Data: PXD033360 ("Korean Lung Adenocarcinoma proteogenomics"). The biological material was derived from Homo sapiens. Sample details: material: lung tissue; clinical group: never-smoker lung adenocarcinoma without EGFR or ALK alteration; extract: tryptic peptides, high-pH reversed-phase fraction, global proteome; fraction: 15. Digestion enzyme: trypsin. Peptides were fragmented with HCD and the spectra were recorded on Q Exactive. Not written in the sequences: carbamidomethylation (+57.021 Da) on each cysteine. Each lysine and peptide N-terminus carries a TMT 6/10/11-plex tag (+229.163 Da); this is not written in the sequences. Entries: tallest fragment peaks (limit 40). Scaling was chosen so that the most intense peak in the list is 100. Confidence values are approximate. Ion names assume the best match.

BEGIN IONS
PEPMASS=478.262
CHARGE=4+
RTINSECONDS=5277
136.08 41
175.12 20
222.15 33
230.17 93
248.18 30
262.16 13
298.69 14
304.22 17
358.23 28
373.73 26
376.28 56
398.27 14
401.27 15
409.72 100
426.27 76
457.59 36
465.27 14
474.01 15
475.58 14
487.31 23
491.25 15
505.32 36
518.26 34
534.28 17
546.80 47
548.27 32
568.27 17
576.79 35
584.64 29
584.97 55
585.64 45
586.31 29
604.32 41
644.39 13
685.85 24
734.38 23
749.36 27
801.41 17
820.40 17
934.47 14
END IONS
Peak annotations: 376.28 y1 +K, 505.32 y2 +E, 465.27 y6²⁺, 546.80 y7²⁺ +Y, 604.32 y8²⁺ +D, 685.85 y9²⁺ +Y, 734.38 y10²⁺ +P, 222.15 b2²⁺ +GR, 409.72 b5²⁺ +PYD, 491.25 b6²⁺ +Y, 548.27 b7²⁺ +N, 576.79 b8²⁺ +G, 487.31 y2-H2O, 644.39 y3-NH3, 426.27 b2-NH3, 262.16 b3-NH3²⁺, 801.41 b5-NH3, 568.27 b8-NH3²⁺, 474.01 precursor-NH3⁴⁺, 136.08 immonium Y, 230.17 whole tag
Top hit: GRPYDYNGPREK [0.99]
PTMs: only the fixed ones
Elemental formula: C79[13C]8H134N22[15N]2O24
Monoisotopic mass: 1909.0212 Da
Matched intensity: 61%
Bonds covered: 9 of 11
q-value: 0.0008
Protein's organism: Homo sapiens
Neutral mass: 1909.019 Da
Order not shown by the fragments: G1-R2, P9-R10